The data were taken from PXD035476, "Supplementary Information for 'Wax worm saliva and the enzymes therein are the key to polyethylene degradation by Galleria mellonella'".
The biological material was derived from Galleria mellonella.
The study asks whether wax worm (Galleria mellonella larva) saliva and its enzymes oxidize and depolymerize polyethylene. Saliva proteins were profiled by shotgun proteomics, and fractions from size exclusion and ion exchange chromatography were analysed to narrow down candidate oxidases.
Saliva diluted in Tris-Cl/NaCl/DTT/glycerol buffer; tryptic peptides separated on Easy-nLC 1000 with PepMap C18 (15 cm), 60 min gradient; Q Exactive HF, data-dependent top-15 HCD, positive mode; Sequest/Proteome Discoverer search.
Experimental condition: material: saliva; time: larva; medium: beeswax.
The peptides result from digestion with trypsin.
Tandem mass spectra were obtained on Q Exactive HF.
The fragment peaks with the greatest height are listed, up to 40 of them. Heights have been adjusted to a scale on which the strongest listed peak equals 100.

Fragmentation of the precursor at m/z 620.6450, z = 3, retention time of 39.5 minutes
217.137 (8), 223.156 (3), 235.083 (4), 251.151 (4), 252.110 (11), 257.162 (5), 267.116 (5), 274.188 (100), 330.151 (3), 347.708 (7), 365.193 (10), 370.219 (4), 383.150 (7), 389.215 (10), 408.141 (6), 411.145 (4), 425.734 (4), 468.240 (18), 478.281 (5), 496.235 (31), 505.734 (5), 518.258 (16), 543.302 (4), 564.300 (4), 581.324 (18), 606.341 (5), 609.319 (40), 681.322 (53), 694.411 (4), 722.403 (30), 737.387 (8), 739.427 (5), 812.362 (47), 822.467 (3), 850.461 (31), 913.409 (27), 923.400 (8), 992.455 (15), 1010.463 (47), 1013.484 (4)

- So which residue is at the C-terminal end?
  R, that is, arginine.

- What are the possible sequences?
  LMNHILQPTMYEDVR 99%

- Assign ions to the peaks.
  m/z 217.137: a2+
m/z 223.156: internal HI-CO
m/z 251.151: internal HI
m/z 252.110: internal NH
m/z 257.162: y2-NH3+
m/z 274.188: y2+
m/z 330.151: internal PTM
m/z 365.193: internal NHI
m/z 383.150: internal MNH
m/z 389.215: y3+
m/z 408.141: internal YED
m/z 425.734: b7++
m/z 468.240: a4+
m/z 478.281: internal NHIL
m/z 496.235: b4+
m/z 505.734: y8++
m/z 518.258: y4+
m/z 581.324: a5+
m/z 609.319: b5+
m/z 681.322: y5+
m/z 694.411: a6+
m/z 722.403: b6+
m/z 812.362: y6+
m/z 822.467: a7+
m/z 850.461: b7+
m/z 913.409: y7+
m/z 992.455: y8-H2O+
m/z 1010.463: y8+

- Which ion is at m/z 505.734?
  m/z 505.734 = y8++; the last 8 residues (PTMYEDVR), charge 2+.